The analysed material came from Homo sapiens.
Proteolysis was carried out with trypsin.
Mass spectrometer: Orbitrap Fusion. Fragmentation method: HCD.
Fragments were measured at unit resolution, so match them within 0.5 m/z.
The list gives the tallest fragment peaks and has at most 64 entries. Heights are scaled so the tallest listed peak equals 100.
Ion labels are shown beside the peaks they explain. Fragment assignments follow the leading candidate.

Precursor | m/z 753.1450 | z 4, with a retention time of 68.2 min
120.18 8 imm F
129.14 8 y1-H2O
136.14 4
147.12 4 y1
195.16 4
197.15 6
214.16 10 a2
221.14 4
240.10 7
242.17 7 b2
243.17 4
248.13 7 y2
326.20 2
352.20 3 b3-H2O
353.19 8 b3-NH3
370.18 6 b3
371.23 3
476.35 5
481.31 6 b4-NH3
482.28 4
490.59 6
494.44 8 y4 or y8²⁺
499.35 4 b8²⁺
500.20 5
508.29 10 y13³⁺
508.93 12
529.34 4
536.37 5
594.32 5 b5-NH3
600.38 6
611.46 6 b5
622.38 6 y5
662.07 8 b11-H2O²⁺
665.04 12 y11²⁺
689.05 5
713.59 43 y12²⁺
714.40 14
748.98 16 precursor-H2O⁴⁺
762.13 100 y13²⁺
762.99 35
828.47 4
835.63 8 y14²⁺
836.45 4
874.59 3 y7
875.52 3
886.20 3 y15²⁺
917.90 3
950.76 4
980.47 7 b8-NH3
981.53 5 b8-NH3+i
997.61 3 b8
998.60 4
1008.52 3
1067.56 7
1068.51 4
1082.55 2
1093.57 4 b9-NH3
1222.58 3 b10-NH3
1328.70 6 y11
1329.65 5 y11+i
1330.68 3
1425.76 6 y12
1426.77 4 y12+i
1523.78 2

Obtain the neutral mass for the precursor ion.
3008.551 Da, where the mass equals 4 times (m/z − 1.00728).

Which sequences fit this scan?
* QLQQLEKELETFPPPEDLHDKFVTK, probability 0.99